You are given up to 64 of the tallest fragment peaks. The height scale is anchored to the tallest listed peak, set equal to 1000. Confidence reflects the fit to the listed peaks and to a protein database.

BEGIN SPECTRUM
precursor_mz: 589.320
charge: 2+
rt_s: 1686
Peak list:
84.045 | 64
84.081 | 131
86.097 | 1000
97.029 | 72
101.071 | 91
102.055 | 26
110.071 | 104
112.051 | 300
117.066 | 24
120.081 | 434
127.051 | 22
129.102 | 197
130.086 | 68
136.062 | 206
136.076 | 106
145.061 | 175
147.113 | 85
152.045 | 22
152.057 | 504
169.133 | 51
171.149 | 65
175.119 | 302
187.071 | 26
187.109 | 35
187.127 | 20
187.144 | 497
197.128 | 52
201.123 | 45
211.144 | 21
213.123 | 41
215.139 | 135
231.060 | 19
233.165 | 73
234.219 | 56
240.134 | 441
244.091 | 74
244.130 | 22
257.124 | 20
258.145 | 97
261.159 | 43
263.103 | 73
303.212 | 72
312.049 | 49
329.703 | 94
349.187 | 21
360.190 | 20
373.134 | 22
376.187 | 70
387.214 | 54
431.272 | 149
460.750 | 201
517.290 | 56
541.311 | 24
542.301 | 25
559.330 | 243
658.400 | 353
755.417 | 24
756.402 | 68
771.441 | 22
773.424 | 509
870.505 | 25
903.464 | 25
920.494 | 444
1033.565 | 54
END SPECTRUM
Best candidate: [Carbamyl]-TLFDVQQKR (firm, 99%)
Explained intensity: 63% | Protein match: Coatomer subunit alpha (COPA, P53621) | Measured neutral mass: 1176.625 Da | Order taken from the database: none
Fragment annotation: 86.097 is Imm-L/I, 773.424 is y6, 920.494 is y7, 240.134 is b2-H2O, 120.081 is Imm-F, 658.400 is y5, 175.119 is y1, 559.330 is y4, 460.750 is y7^2+, 145.061 is b1, 431.272 is y3, 84.081 is Imm-K-NH3, 258.145 is b2, 329.703 is y5^2+, 101.071 is Imm-Q, 263.103 is internal-FD, 233.165 is internal-LF-CO, 303.212 is y2, 376.187 is internal-LFD, 756.402 is y6-NH3, 84.045 is Imm-Q-NH3, 517.290 is y8^2+, 387.214 is y6^2+, 261.159 is internal-LF, 542.301 is y4-NH3, 903.464 is y7-NH3, 117.066 is a1, 755.417 is y6-H2O, 257.124 is internal-QQ

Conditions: Sample source (organism): Homo sapiens. Ion dissociation was performed by HCD.